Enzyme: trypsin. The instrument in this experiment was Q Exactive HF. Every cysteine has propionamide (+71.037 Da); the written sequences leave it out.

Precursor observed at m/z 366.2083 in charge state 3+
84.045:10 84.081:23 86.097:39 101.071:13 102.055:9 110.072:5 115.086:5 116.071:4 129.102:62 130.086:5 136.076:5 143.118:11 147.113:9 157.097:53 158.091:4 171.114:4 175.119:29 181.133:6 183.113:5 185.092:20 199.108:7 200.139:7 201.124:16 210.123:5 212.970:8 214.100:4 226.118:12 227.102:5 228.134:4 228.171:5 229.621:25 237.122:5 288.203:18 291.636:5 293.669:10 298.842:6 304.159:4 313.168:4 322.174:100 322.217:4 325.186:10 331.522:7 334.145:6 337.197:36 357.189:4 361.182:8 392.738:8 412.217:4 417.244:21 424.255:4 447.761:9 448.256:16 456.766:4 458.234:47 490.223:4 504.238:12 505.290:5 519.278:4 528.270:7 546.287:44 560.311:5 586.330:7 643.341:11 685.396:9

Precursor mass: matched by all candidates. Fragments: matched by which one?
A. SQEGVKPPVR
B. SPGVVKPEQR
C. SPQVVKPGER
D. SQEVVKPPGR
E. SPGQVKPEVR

Option: C; peptide: SPQVVKPGER.

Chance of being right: 99%
Fragment assignments: {"175.12": "y1", "304.16": "y2", "361.18": "y3", "458.23": "y4", "229.62": "y4++", "586.33": "y5", "293.67": "y5++", "685.40": "y6", "392.74": "y7++", "456.77": "y8++", "505.29": "y9++", "337.20": "y9+++", "185.09": "b2", "412.22": "b4", "158.09": "y1-NH3", "447.76": "y8-H2O++", "448.26": "y8-NH3++", "157.10": "a2", "325.19": "PQV internal", "424.26": "PQVV internal", "84.05": "immonium E-H2O", "84.08": "immonium K-NH3", "101.07": "immonium Q", "102.06": "immonium E"}